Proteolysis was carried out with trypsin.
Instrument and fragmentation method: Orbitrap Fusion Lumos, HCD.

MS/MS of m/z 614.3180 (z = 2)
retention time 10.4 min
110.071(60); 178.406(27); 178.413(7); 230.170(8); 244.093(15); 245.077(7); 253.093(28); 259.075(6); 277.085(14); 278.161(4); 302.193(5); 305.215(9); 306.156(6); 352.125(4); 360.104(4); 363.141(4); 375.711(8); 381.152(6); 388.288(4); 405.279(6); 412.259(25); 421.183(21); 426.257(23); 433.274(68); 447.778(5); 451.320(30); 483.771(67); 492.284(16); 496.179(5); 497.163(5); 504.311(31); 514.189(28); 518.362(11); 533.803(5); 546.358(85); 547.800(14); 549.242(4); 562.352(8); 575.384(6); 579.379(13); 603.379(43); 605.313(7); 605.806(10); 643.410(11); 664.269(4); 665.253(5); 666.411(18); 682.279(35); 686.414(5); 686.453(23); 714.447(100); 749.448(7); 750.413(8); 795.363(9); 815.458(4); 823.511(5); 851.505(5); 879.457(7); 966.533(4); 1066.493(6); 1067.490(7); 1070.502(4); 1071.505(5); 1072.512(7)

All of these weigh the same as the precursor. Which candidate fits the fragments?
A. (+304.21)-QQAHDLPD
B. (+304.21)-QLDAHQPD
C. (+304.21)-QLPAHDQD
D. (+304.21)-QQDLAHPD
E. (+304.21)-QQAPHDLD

Option C. How many b and y ions does each candidate match? 3 for A, 5 for B, 12 for C, 3 for D and 3 for E.

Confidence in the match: secure
Matched peaks: 514.189 (y4), 682.279 (y6), 795.363 (y7), 433.274 (b1), 546.358 (b2), 643.410 (b3), 714.447 (b4), 851.505 (b5), 426.257 (b5²⁺), 966.533 (b6), 483.771 (b6²⁺), 547.800 (b7²⁺), 244.093 (y2-H2O), 245.077 (y2-NH3), 360.104 (y3-NH3), 496.179 (y4-H2O), 497.163 (y4-NH3), 664.269 (y6-H2O), 665.253 (y6-NH3), 405.279 (a1), 518.362 (a2), 686.453 (a4), 823.511 (a5), 605.313 (p-H2O²⁺), 605.806 (p-NH3²⁺), 253.093 (int(HD)), 306.156 (int(PAH)), 381.152 (int(HDQ)), 421.183 (int(PAHD)), 549.242 (int(PAHDQ)), 110.071 (Imm-H), 305.215 (tag ion)